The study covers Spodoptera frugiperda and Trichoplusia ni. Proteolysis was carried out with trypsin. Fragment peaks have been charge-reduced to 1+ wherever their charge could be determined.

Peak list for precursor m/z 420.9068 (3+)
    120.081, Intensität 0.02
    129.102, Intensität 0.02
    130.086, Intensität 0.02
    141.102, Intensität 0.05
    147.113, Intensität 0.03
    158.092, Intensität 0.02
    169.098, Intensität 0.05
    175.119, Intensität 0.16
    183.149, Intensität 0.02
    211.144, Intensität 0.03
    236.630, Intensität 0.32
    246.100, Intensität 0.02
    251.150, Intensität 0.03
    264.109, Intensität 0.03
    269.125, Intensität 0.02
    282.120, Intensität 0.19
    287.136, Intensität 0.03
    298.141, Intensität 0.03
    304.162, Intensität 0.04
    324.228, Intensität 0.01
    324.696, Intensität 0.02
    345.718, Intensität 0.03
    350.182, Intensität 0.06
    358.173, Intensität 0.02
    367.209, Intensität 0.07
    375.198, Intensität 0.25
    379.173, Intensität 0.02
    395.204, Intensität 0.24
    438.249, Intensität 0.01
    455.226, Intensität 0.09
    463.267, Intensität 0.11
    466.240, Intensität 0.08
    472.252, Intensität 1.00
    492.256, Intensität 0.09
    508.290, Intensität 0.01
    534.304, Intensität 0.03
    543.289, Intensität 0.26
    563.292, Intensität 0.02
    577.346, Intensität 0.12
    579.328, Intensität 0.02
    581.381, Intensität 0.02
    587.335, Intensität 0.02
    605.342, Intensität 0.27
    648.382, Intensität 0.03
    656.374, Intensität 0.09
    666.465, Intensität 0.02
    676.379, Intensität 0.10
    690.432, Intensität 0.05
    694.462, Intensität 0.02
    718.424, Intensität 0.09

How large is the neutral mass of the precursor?
Evaluating 3 × (m/z − 1.00728) gives 1259.699 Da.

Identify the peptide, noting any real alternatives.
GSHLPLLAPAER
Conf.: very strong, 99%

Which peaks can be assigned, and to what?
y4 (472.252), y4^2 (236.630), b6 (605.342), y5 (543.289), y3 (375.198), b4 (395.204), b3 (282.120), y1 (175.119), a6 (577.346), b7 (718.424), y4-NH3 (455.226), b5 (492.256), y6 (656.374), a4 (367.209), int. AP (169.098), a7 (690.432), int. AP-CO (141.102), y2 (304.162), b3-H2O (264.109), int. LP (211.144), y2-NH3 (287.136), int. HL (251.150), int. PAE (298.141), y3-NH3 (358.173), int. LP-CO (183.149), y1-NH3 (158.092), b6-H2O (587.335), int. LPL (324.228)

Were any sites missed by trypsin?
None.